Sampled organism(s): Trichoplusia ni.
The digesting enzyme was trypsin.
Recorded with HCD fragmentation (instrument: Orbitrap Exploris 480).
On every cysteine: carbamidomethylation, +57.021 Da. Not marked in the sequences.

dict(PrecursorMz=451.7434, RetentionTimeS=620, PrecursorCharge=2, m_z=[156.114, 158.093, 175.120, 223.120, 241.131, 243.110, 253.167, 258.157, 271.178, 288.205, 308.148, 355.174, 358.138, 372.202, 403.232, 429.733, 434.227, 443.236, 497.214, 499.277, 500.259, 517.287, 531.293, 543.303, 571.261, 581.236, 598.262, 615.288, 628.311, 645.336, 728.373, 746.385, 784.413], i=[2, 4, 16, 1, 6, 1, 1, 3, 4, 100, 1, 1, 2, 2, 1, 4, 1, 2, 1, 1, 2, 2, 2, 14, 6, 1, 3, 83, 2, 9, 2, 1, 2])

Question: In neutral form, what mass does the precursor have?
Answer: 901.472 Da [(m/z − 1.00728) × 2].

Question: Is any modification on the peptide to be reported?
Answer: Modifications to report: none.

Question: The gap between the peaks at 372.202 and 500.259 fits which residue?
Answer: A gap of 128.057 fits glutamine (Q), residue mass 128.059.

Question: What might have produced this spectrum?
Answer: TRNQDIR
ID confidence: confident

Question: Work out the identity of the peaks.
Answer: 175.120 y1, 288.205 y2, 403.232 y3, 531.293 y4, 645.336 y5, 258.157 b2, 372.202 b3, 500.259 b4, 615.288 b5, 308.148 b5²⁺, 728.373 b6, 158.093 y1-NH3, 271.178 y2-NH3, 628.311 y5-NH3, 784.413 y6-NH3, 241.131 b2-NH3, 355.174 b3-NH3, 598.262 b5-NH3, 443.236 precursor-NH3²⁺, 243.110 int(NQ), 358.138 int(NQD)

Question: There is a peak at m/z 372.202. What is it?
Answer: The ion b3 gives the peak at m/z 372.202; it corresponds to the first 3 residues (TRN), charge 1+.

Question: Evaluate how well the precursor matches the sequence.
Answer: The computed m/z is 451.7438; the error is therefore -0.8 ppm.

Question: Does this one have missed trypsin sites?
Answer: n = 1; after R2.

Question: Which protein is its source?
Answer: Eukaryotic translation initiation factor 3 subunit E (LOC113502235, A0A7E5WFR3), residues 433 to 439.